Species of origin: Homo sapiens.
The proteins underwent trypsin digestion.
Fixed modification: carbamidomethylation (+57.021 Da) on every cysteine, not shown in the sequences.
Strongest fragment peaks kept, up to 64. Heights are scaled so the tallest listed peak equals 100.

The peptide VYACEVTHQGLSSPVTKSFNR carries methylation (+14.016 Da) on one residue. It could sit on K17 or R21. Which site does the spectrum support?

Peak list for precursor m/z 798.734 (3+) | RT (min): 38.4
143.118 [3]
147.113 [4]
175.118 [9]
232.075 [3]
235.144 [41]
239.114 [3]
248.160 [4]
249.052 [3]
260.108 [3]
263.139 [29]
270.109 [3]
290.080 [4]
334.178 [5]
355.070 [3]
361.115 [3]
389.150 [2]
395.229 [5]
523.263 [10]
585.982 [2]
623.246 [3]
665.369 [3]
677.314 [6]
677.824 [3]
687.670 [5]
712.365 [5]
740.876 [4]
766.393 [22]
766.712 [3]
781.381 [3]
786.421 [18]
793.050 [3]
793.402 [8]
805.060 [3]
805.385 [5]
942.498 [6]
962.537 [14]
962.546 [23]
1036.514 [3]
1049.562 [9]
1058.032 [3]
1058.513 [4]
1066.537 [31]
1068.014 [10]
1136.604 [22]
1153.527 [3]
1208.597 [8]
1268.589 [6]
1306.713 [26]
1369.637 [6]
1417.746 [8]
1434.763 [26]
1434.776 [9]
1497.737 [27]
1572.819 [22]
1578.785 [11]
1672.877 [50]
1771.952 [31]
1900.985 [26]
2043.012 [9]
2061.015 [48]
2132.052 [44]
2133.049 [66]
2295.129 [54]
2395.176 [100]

The ions y1 at 175.118 and y4 at 523.263 fit K17 and not R21. site: K17 | peptide: VYACEVTHQGLSSPVTK[Methyl]SFNR.

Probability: 0.90
Fragment ions:
- y19 iso1, 2133.049
- y20, 2295.129
- y15, 1672.877
- y18, 2061.015
- y19, 2132.052
- a2, 235.144
- y19^2, 1066.537
- y16, 1771.952
- b2, 263.139
- y17, 1900.985
- y12, 1306.713
- y10, 1136.604
- y14^2, 786.421
- y8, 962.537
- y4, 523.263
- y1, 175.118
- y13, 1434.776
- y18-H2O, 2043.012
- y9, 1049.562
- y13-NH3, 1417.746
- y17-NH3^2, 942.498
- b3, 334.178
- int. CE, 290.080
- int. ACE, 361.115
- y19-NH3^2, 1058.032
- int. TH, 239.114
- y5, 665.369
- int. AC, 232.075
- parent-NH3^3, 793.050
- b5, 623.246
- int. CEV, 389.150